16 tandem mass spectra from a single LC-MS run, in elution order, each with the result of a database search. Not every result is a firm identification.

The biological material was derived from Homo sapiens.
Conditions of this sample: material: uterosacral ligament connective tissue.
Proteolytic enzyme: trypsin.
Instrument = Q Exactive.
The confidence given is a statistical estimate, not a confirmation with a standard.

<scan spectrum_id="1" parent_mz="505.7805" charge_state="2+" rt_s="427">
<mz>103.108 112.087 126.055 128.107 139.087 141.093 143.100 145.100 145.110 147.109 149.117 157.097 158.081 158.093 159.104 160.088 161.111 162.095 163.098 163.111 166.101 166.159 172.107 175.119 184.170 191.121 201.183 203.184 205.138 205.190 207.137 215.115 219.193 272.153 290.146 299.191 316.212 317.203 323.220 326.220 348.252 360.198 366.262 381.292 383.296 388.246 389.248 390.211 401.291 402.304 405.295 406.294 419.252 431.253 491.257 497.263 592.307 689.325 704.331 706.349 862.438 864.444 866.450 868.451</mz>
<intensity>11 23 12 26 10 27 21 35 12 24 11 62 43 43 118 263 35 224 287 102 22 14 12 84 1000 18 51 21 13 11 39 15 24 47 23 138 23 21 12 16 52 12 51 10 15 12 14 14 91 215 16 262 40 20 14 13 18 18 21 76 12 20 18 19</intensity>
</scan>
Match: (itraq8)-NTTGTGR
Posterior probability: 0.90
Explained intensity: 7%
Precursor neutral mass: 1009.546 Da
Annotated peaks:
m/z 175.119: y1
m/z 390.211: y4
m/z 491.257: y5
m/z 592.307: y6
m/z 419.252: b1
m/z 158.093: y1-NH3
m/z 215.115: y2-NH3
m/z 497.263: p-NH3++
m/z 112.087: imm R-NH3

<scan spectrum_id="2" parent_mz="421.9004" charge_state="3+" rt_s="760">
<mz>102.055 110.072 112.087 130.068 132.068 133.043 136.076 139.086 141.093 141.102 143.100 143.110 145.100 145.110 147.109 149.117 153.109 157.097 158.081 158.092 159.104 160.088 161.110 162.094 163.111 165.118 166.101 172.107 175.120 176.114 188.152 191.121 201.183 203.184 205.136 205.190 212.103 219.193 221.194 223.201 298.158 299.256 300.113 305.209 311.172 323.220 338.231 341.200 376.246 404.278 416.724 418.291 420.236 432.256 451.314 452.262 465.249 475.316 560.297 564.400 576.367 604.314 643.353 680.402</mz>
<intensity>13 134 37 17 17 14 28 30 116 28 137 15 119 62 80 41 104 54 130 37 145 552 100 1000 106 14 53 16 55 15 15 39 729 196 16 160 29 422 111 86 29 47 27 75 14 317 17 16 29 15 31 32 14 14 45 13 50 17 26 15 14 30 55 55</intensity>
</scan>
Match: (itraq8)-C(cam)RPNVTGR
Posterior probability: 0.90
Explained intensity: 6%
Precursor neutral mass: 1262.679 Da
Annotated peaks:
m/z 175.120: y1
m/z 432.256: y4
m/z 643.353: y6
m/z 465.249: b1
m/z 311.172: b2++
m/z 416.724: b4++
m/z 158.092: y1-NH3
m/z 604.314: b2-NH3
m/z 112.087: imm R-NH3
m/z 133.043: imm C(cam)

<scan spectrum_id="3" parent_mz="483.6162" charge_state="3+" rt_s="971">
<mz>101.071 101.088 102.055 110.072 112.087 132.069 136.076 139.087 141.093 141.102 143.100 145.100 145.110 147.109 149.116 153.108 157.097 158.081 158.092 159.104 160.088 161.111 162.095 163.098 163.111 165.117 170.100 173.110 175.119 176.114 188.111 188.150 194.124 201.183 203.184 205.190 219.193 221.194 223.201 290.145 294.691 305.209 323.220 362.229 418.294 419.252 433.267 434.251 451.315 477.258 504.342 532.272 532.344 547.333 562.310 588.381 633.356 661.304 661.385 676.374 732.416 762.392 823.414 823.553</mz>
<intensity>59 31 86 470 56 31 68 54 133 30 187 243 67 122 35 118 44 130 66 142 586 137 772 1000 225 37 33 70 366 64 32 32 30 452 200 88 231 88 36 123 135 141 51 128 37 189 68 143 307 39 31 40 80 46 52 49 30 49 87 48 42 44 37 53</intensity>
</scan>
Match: (itraq8)-QEAEVHK(itraq8)
Posterior probability: 0.90
Explained intensity: 17%
Precursor neutral mass: 1447.827 Da
Annotated peaks:
m/z 451.315: y1
m/z 588.381: y2
m/z 294.691: y2++
m/z 433.267: b1
m/z 562.310: b2
m/z 633.356: b3
m/z 762.392: b4
m/z 101.071: imm Q
m/z 102.055: imm E
m/z 110.072: imm H
m/z 305.209: intact tag

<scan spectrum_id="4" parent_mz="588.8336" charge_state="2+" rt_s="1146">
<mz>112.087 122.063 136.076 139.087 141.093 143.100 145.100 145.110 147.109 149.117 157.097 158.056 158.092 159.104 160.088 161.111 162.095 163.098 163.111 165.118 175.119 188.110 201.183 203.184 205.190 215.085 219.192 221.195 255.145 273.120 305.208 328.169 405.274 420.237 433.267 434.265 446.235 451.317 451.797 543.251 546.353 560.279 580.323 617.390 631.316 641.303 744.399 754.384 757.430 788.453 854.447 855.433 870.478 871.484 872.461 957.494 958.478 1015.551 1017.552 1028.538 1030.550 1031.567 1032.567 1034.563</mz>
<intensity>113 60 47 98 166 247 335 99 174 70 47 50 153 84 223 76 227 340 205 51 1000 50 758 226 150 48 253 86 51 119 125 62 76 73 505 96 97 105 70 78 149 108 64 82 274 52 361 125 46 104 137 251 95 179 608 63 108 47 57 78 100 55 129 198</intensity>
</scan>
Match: (itraq8)-QLANGVDR
Posterior probability: 0.99
Explained intensity: 32%
Precursor neutral mass: 1175.653 Da
Annotated peaks:
m/z 175.119: y1
m/z 446.235: y4
m/z 560.279: y5
m/z 631.316: y6
m/z 744.399: y7
m/z 433.267: b1
m/z 546.353: b2
m/z 617.390: b3
m/z 788.453: b5
m/z 158.092: y1-NH3
m/z 273.120: y2-NH3
m/z 543.251: y5-NH3
m/z 405.274: a1
m/z 580.323: p-NH3++
m/z 112.087: imm R-NH3

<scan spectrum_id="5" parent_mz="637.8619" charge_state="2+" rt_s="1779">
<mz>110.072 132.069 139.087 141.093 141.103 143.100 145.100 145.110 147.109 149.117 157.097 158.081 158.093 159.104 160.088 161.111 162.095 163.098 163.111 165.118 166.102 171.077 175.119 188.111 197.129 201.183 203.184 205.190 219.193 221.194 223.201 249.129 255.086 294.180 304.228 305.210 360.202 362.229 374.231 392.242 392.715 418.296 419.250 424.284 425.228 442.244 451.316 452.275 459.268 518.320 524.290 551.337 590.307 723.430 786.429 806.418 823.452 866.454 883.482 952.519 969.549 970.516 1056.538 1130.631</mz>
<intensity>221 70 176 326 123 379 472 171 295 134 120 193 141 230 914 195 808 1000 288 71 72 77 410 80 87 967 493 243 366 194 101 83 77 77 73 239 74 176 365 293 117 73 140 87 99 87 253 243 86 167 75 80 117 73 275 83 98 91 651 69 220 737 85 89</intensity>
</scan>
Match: (itraq8)-SPPVMVAGGR
Posterior probability: 0.90
Explained intensity: 16%
Precursor neutral mass: 1273.709 Da
Annotated peaks:
m/z 175.119: y1
m/z 360.202: y4
m/z 459.268: y5
m/z 590.307: y6
m/z 786.429: y8
m/z 883.482: y9
m/z 442.244: y9++
m/z 392.242: b1
m/z 158.093: y1-NH3
m/z 866.454: y9-NH3
m/z 305.210: intact tag

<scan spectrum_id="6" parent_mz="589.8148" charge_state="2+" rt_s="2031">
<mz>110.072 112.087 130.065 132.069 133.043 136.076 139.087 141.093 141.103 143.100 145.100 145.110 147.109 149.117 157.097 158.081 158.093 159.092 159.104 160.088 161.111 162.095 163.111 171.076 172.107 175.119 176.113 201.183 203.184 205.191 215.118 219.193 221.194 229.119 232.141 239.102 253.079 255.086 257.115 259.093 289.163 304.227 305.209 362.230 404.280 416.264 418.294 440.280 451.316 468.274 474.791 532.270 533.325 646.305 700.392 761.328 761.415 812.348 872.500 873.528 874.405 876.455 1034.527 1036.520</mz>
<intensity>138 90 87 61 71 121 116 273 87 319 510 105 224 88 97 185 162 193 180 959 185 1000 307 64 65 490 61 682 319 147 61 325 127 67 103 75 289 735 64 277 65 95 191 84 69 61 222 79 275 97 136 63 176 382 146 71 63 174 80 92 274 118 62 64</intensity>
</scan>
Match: (itraq8)-LDNNWGR
Posterior probability: 0.99
Explained intensity: 16%
Precursor neutral mass: 1177.615 Da
Annotated peaks:
m/z 175.119: y1
m/z 232.141: y2
m/z 532.270: y4
m/z 646.305: y5
m/z 761.328: y6
m/z 418.294: b1
m/z 533.325: b2
m/z 761.415: b4
m/z 158.093: y1-NH3
m/z 215.118: y2-NH3
m/z 112.087: imm R-NH3
m/z 159.092: imm W

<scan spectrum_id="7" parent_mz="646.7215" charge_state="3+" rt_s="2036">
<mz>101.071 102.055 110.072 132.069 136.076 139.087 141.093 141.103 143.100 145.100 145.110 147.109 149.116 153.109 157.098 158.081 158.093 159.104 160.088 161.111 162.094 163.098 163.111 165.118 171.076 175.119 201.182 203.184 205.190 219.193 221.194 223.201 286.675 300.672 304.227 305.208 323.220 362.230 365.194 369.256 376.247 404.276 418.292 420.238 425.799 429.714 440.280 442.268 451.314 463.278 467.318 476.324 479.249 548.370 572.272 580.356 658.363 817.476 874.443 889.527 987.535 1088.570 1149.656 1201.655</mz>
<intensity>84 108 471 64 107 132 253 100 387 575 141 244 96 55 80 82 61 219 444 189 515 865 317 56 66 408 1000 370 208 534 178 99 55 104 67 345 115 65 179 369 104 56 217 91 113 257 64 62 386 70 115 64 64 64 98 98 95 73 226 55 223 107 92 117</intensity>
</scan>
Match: (itraq8)-K(itraq8)LTISEQNIQR
Posterior probability: 0.90
Explained intensity: 16%
Precursor neutral mass: 1937.143 Da
Annotated peaks:
m/z 175.119: y1
m/z 658.363: y5
m/z 874.443: y7
m/z 987.535: y8
m/z 1088.570: y9
m/z 1201.655: y10
m/z 369.256: b1++
m/z 425.799: b2++
m/z 476.324: b3++
m/z 158.093: y1-NH3
m/z 467.318: b3-H2O++
m/z 101.071: imm Q
m/z 102.055: imm E

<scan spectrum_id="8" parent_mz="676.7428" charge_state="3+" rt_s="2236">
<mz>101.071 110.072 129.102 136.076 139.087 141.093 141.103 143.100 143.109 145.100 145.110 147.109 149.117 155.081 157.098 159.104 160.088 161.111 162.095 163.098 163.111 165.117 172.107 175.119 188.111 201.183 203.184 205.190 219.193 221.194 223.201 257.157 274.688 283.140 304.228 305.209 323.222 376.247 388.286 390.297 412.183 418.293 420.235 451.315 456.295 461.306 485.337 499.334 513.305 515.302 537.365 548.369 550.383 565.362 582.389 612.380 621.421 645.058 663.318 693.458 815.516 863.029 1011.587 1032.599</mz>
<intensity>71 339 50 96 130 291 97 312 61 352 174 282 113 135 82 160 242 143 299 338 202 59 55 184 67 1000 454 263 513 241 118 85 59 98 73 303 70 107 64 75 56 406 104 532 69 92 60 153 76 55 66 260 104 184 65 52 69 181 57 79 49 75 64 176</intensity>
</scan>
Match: (itraq8)-RPSLPSSPSPGLPK(itraq8)
Posterior probability: 0.90
Explained intensity: 13%
Precursor neutral mass: 2027.207 Da
Annotated peaks:
m/z 451.315: y1
m/z 548.369: y2
m/z 274.688: y2++
m/z 815.516: y5
m/z 461.306: b1
m/z 515.302: b7++
m/z 1011.587: b7-H2O
m/z 305.209: intact tag

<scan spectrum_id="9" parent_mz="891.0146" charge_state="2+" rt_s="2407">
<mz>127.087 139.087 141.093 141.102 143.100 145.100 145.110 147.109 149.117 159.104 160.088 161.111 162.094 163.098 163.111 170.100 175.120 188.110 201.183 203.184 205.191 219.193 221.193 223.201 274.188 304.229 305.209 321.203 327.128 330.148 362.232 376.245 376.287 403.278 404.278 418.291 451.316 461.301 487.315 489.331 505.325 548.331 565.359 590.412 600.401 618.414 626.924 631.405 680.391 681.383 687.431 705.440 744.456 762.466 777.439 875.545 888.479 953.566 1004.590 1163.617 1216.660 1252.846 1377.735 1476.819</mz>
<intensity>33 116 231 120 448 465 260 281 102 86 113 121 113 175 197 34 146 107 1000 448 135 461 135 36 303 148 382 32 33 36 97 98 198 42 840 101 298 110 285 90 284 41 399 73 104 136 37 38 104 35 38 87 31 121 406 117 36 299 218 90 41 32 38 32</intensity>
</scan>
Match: (itraq8)-VTISGLEPDNK(itraq8)
Posterior probability: 0.99
Explained intensity: 39%
Precursor neutral mass: 1780.015 Da
Annotated peaks:
m/z 451.316: y1
m/z 565.359: y2
m/z 680.391: y3
m/z 777.439: y4
m/z 1163.617: y8
m/z 1377.735: y10
m/z 404.278: b1
m/z 505.325: b2
m/z 618.414: b3
m/z 705.440: b4
m/z 762.466: b5
m/z 875.545: b6
m/z 1004.590: b7
m/z 1216.660: b9
m/z 548.331: y2-NH3
m/z 888.479: y5-H2O
m/z 487.315: b2-H2O
m/z 600.401: b3-H2O
m/z 687.431: b4-H2O
m/z 744.456: b5-H2O
m/z 376.287: a1
m/z 590.412: a3
m/z 327.128: internal-PDN
m/z 305.209: intact tag

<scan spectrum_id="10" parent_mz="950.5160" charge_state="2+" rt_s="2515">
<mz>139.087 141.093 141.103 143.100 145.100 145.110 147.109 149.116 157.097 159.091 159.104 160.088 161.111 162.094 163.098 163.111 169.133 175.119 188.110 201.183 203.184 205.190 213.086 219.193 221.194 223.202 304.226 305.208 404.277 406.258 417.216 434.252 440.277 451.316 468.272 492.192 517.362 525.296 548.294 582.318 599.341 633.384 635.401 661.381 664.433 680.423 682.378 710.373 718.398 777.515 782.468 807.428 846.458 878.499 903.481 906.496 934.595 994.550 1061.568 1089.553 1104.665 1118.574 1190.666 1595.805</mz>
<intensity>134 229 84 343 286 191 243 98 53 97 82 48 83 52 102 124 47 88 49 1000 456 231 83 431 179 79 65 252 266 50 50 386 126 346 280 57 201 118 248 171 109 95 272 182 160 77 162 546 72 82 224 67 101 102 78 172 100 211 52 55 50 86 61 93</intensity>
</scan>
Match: (itraq8)-ENLGQGWMTQK(itraq8)
Posterior probability: 0.99
Explained intensity: 19%
Precursor neutral mass: 1899.017 Da
Annotated peaks:
m/z 451.316: y1
m/z 680.423: y3
m/z 434.252: b1
m/z 548.294: b2
m/z 661.381: b3
m/z 718.398: b4
m/z 846.458: b5
m/z 903.481: b6
m/z 1089.553: b7
m/z 406.258: a1
m/z 633.384: a3
m/z 1061.568: a7
m/z 159.091: imm W
m/z 305.208: intact tag

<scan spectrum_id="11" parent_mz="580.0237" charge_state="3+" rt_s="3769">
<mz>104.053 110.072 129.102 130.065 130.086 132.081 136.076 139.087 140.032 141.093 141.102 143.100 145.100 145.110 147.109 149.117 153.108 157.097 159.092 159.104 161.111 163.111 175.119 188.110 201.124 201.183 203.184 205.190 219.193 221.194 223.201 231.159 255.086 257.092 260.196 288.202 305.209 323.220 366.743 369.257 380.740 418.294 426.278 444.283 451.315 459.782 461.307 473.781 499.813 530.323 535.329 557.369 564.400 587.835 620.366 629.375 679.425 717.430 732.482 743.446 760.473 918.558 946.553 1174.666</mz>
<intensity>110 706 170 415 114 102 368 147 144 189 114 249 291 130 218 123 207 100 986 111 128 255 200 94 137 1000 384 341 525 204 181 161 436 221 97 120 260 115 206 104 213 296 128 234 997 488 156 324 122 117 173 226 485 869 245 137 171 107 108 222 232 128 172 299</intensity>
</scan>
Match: (itraq8)-RLWWLDLK(itraq8)
Posterior probability: 0.99
Explained intensity: 36%
Precursor neutral mass: 1737.049 Da
Annotated peaks:
m/z 451.315: y1
m/z 564.400: y2
m/z 679.425: y3
m/z 461.307: b1
m/z 231.159: b1++
m/z 760.473: b3
m/z 380.740: b3++
m/z 946.553: b4
m/z 473.781: b4++
m/z 530.323: b5++
m/z 1174.666: b6
m/z 587.835: b6++
m/z 557.369: b2-NH3
m/z 743.446: b3-NH3
m/z 732.482: a3
m/z 918.558: a4
m/z 159.092: imm W
m/z 305.209: intact tag

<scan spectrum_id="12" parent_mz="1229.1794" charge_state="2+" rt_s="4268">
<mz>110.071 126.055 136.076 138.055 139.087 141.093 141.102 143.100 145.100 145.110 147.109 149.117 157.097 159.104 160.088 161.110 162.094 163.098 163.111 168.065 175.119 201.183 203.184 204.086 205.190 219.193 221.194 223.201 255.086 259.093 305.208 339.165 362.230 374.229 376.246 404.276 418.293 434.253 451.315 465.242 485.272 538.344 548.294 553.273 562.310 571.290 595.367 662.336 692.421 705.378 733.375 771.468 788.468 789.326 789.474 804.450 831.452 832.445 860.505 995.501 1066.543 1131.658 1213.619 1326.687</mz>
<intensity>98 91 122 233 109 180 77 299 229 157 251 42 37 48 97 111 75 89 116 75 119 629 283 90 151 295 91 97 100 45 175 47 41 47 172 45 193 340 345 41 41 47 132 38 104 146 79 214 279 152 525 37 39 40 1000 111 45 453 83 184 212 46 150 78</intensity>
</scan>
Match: (itraq8)-ENNAVYAFLGLTAPPGSK(itraq8)
Posterior probability: 0.99
Explained intensity: 48%
Precursor neutral mass: 2456.344 Da
Annotated peaks:
m/z 451.315: y1
m/z 538.344: y2
m/z 595.367: y3
m/z 692.421: y4
m/z 789.474: y5
m/z 860.505: y6
m/z 1131.658: y9
m/z 434.253: b1
m/z 548.294: b2
m/z 662.336: b3
m/z 733.375: b4
m/z 832.445: b5
m/z 995.501: b6
m/z 1066.543: b7
m/z 1213.619: b8
m/z 1326.687: b9
m/z 771.468: y5-H2O
m/z 804.450: y13-H2O++
m/z 705.378: a4
m/z 339.165: internal-PPGS
m/z 136.076: imm Y
m/z 305.208: intact tag

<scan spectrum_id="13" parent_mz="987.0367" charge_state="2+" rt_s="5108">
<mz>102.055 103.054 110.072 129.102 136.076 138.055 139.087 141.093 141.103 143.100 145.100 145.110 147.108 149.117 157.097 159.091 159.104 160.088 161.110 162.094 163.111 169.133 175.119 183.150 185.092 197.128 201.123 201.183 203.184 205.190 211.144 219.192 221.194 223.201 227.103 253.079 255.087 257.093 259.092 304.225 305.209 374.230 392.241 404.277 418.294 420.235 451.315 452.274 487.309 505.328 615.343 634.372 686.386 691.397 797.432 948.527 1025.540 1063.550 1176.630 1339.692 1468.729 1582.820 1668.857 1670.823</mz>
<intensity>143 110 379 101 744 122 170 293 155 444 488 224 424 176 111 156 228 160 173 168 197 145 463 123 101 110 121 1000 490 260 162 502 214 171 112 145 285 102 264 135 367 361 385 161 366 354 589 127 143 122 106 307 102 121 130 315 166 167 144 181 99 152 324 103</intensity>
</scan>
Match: (itraq8)-SLEYLDLSFNQIAR
Posterior probability: 0.99
Explained intensity: 25%
Precursor neutral mass: 1972.059 Da
Annotated peaks:
m/z 175.119: y1
m/z 948.527: y8
m/z 1063.550: y9
m/z 1176.630: y10
m/z 1339.692: y11
m/z 1468.729: y12
m/z 392.241: b1
m/z 505.328: b2
m/z 634.372: b3
m/z 797.432: b4
m/z 1025.540: b6
m/z 487.309: b2-H2O
m/z 102.055: imm E
m/z 136.076: imm Y
m/z 305.209: intact tag

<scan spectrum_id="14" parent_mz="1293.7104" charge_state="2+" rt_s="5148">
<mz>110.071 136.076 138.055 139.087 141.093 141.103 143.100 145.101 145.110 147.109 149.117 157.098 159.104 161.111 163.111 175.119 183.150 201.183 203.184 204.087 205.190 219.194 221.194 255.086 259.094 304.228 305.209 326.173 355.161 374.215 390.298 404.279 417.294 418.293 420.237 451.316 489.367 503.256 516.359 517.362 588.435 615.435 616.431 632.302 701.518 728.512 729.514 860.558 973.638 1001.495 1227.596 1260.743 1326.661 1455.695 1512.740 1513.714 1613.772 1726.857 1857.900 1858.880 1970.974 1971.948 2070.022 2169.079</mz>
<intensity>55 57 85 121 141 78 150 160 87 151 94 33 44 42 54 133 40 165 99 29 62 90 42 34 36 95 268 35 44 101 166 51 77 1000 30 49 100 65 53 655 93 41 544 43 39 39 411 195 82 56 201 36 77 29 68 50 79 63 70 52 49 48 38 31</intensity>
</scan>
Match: (itraq8)-IVVLMLTGEVPEQQLEEAQR
Posterior probability: 0.99
Explained intensity: 62%
Precursor neutral mass: 2585.406 Da
Annotated peaks:
m/z 175.119: y1
m/z 374.215: y3
m/z 503.256: y4
m/z 632.302: y5
m/z 1001.495: y8
m/z 1227.596: y10
m/z 1326.661: y11
m/z 1455.695: y12
m/z 1512.740: y13
m/z 1613.772: y14
m/z 1726.857: y15
m/z 1857.900: y16
m/z 1970.974: y17
m/z 2070.022: y18
m/z 2169.079: y19
m/z 418.293: b1
m/z 517.362: b2
m/z 616.431: b3
m/z 729.514: b4
m/z 860.558: b5
m/z 973.638: b6
m/z 1260.743: b9
m/z 390.298: a1
m/z 489.367: a2
m/z 588.435: a3
m/z 701.518: a4
m/z 259.094: internal-EE
m/z 355.161: internal-PEQ

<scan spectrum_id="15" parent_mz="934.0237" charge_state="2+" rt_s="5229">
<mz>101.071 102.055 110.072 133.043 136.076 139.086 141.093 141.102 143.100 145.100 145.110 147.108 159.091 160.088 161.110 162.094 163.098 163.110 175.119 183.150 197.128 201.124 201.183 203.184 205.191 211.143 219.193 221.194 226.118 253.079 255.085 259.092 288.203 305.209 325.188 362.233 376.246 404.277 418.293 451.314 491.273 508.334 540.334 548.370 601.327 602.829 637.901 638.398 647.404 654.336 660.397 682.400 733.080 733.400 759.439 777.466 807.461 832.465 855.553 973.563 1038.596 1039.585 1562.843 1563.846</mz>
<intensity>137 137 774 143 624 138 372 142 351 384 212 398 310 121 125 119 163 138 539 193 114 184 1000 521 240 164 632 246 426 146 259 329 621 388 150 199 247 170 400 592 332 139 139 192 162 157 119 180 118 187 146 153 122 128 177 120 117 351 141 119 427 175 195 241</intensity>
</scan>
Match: (itraq8)-GEYVLLEAALTDLR
Posterior probability: 0.90
Explained intensity: 17%
Precursor neutral mass: 1866.033 Da
Annotated peaks:
m/z 175.119: y1
m/z 288.203: y2
m/z 759.439: y7
m/z 362.233: b1
m/z 491.273: b2
m/z 654.336: b3
m/z 102.055: imm E
m/z 136.076: imm Y

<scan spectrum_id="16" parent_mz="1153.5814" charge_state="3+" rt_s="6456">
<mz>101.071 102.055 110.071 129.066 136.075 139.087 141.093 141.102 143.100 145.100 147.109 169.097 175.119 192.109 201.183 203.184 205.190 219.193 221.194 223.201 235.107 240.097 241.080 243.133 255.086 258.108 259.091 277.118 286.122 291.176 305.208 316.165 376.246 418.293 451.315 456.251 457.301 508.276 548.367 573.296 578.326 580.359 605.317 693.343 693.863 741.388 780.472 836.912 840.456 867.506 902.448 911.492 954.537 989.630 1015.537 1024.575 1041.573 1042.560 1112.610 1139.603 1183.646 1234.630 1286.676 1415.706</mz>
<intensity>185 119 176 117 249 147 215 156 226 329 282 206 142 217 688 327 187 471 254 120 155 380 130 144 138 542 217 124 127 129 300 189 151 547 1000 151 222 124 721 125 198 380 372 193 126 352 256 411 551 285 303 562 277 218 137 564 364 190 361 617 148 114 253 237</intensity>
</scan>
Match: (itraq8)-IEQLC(cam)SGAAYC(cam)QFMDMLFPGSIALK(itraq8)
Posterior probability: 0.60
Precursor neutral mass: 3457.722 Da
Annotated peaks:
m/z 451.315: y1
m/z 989.630: y7
m/z 418.293: b1
m/z 1234.630: b9
m/z 101.071: imm Q
m/z 102.055: imm E
m/z 136.075: imm Y